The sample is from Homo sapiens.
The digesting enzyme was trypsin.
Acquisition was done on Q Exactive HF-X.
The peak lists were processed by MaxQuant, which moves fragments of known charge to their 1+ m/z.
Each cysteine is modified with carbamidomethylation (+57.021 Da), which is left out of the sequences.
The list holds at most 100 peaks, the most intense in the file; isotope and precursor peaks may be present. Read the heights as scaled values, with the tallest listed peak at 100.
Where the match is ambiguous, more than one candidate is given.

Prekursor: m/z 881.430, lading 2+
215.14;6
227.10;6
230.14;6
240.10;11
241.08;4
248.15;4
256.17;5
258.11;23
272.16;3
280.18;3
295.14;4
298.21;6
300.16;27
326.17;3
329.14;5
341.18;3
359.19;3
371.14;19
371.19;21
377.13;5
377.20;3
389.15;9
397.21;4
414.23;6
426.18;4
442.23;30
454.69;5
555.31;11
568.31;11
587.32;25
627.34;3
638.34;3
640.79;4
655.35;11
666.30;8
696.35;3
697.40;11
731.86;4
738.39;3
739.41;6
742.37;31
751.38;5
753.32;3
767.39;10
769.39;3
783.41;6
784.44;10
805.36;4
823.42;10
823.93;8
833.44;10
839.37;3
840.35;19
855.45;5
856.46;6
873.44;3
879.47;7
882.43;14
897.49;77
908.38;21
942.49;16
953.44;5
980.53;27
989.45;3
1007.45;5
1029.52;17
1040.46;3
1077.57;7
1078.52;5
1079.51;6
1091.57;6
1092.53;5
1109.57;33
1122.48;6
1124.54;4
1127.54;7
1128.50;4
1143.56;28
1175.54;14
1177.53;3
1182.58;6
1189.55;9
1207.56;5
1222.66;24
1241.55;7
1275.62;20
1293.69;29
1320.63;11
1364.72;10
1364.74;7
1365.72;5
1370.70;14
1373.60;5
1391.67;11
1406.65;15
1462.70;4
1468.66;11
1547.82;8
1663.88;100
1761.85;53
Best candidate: DALAALET[Phospho]PGRPSQQK
Estimated confidence: confident, 99%
Chemical formula: C71H121N22O28P | Calculated mass: 1760.8458 Da | Explained intensity: 42% | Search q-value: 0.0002 | Source protein: DNA topoisomerase 2-binding protein 1 (TOPBP1, Q92547) | Taxon: Homo sapiens | Measured neutral mass: 1760.845 Da | Residues whose order the peaks leave open: D1-L3, E7-T8, P9-R11, P12-K16
Annotated peaks: 256.17 [internal ALA]; 272.16 [a3]; 300.16 [b3]; 371.19 [b4]; 414.23 [a5]; 442.23 [b5]; 555.31 [b6]; 587.32 [y5]; 731.86 [y13^2+]; 739.41 [y14-H3PO4^2+]; 767.39 [b8-H3PO4]; 783.41 [y7-NH3]; 879.47 [y8-H2O]; 897.49 [y8]; 980.53 [y9-H3PO4]; 1077.57 [b11-H3PO4]; 1109.57 [y10-H3PO4]; 1175.54 [b11]; 1189.55 [y10-H2O]; 1207.56 [y10]; 1222.66 [y11-H3PO4]; 1293.69 [y12-H3PO4]; 1320.63 [y11]; 1364.72 [y13-H3PO4]; 1365.72 [y13-H3PO4 isotope]; 1391.67 [y12]; 1462.70 [y13]; 1761.85 [p]